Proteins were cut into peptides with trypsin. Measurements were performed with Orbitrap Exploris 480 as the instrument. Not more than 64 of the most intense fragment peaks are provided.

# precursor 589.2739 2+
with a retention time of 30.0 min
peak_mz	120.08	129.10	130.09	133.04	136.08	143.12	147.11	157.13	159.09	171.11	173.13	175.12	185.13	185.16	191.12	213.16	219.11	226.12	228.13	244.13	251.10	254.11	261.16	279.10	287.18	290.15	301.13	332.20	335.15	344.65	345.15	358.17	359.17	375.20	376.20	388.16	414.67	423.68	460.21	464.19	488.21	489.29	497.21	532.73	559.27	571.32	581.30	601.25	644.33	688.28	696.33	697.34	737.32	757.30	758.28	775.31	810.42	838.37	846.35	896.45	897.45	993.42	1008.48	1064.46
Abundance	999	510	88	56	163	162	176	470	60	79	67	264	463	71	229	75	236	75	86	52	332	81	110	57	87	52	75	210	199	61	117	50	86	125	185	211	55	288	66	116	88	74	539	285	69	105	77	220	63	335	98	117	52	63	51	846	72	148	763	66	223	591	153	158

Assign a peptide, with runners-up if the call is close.
LAFASSHEC[+57.0215]R (confidence 0.99)

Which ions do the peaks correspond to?
120.08 immonium F | 133.04 immonium C(cam) | 157.13 a2 | 175.12 y1 | 185.13 b2 | 191.12 int. AF-CO | 219.11 int. AF | 290.15 int. AFA | 332.20 b3 | 335.15 y2 | 344.65 y5²⁺ | 388.16 y6²⁺ | 414.67 y7-H2O²⁺ | 423.68 y7²⁺ | 464.19 y3 | 488.21 y8-H2O²⁺ | 497.21 y8²⁺ | 532.73 y9²⁺ | 601.25 y4 | 688.28 y5 | 757.30 y6-H2O | 775.31 y6 | 846.35 y7 | 993.42 y8 | 1064.46 y9

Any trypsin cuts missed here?
No, none.